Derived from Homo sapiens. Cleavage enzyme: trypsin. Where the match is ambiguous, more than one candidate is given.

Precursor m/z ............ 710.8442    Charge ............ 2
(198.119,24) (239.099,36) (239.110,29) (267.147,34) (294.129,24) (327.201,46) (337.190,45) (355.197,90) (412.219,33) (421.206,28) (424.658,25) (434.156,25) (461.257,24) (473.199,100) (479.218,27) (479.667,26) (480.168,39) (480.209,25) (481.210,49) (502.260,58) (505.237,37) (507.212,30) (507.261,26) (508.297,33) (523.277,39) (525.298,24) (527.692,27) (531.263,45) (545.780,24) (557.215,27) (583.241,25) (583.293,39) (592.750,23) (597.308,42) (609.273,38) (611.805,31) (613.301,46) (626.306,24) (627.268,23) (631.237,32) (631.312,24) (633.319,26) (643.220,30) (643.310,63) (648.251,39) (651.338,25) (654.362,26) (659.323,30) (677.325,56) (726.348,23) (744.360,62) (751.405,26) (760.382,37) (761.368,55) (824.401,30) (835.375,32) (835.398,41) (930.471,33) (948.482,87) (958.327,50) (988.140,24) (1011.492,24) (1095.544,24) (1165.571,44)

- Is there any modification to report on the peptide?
  No modification to report.

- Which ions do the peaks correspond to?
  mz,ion
239.10,y(2) +GY
473.20,y(4) +FS
643.31,y(6) +GI
744.36,y(7) +T
481.21,b(4)
677.33,b(6) +PV
835.40,b(8) +TG
948.48,b(9) +I
1095.54,b(10) +F
726.35,y(7)-H2O
659.32,b(6)-H2O
930.47,b(9)-H2O
267.15,a(2)
355.20,internal GPVT

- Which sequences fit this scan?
  FFEGPVTGIFSGY
Confidence in the match: 0.99

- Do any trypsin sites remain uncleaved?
  No site was missed.